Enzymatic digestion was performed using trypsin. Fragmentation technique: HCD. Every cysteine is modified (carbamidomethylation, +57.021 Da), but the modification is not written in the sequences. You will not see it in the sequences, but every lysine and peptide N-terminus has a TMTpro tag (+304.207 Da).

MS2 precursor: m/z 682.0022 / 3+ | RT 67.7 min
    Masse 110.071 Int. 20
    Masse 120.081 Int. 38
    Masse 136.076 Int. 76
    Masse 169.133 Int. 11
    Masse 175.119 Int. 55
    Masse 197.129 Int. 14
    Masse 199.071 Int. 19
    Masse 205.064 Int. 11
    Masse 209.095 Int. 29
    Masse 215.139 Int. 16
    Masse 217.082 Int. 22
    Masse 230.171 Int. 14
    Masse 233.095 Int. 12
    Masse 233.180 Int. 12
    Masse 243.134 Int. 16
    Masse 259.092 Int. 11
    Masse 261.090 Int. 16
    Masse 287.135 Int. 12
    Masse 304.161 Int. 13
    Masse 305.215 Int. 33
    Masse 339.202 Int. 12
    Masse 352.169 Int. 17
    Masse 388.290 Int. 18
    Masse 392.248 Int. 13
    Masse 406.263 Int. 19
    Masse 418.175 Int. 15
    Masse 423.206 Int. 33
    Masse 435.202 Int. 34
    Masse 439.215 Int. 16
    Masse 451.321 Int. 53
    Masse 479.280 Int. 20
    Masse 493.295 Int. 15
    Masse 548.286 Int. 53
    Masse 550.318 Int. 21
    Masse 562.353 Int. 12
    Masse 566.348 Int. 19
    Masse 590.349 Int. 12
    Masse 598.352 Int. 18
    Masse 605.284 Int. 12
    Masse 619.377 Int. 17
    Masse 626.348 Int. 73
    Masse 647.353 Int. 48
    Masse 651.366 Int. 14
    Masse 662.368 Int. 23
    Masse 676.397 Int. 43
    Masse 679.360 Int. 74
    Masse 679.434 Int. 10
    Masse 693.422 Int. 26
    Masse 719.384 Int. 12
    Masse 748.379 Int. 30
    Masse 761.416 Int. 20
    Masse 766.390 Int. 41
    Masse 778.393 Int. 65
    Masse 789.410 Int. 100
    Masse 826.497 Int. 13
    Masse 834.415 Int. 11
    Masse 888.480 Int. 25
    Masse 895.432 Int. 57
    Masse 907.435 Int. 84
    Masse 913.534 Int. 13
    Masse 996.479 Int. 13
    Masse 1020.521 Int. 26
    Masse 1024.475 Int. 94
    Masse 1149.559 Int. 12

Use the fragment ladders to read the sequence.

Precursor neutral mass is 2042.985 Da (m/z 682.0022, charge state 3+).

y ions read from the C-terminal end; the starting point is water plus a proton (19.018):
y1 175.119: +156.101 = R
y2 304.161: +129.042 = E
y3 435.202: +131.041 = M
y4 548.286: +113.084 = L/I
y5 647.353: +99.067 = V
y6 778.393: +131.040 = M
y7 907.435: +129.042 = E
y8 1020.521: +113.086 = L/I
y9 1149.559: +129.038 = E
From the final y ion to the whole peptide (MH+): 894.43 = unidentified residues

The b ladder begins at 1.007 (a proton) and is read from the N-terminus:
b1 406.263: +405.256 = T with the terminal +304.21
b2 493.295: +87.032 = S
b3 550.318: +57.023 = G
b4 679.360: +129.042 = E
b5 766.390: +87.030 = S
b6 895.432: +129.042 = E
b7 1024.475: +129.043 = E

Peptide matched to the spectrum: TSGESEEIEMVIMER, computed mass 2042.982 Da. Caveat: nothing in these steps tells L from I.

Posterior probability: 99%
What each peak is: [(175.12, "y1"), (304.16, "y2"), (435.20, "y3"), (548.29, "y4"), (647.35, "y5"), (778.39, "y6"), (907.44, "y7"), (1020.52, "y8"), (1149.56, "y9"), (406.26, "b1"), (493.30, "b2"), (550.32, "b3"), (679.36, "b4"), (766.39, "b5"), (895.43, "b6"), (1024.48, "b7"), (287.14, "y2-NH3"), (418.18, "y3-NH3"), (748.38, "b5-H2O"), (651.37, "a4"), (996.48, "a7"), (199.07, "ES-H2O internal"), (215.14, "EI-CO internal"), (217.08, "ES internal"), (233.10, "EM-CO internal"), (243.13, "EI internal"), (259.09, "EE internal"), (261.09, "EM internal"), (305.22, "whole tag")]
Likely also present: GLDEDETNFLDEVSR, 3+, precursor 681.67. Ions: b3 590.35, y5 605.28, b4 719.38, b5 834.42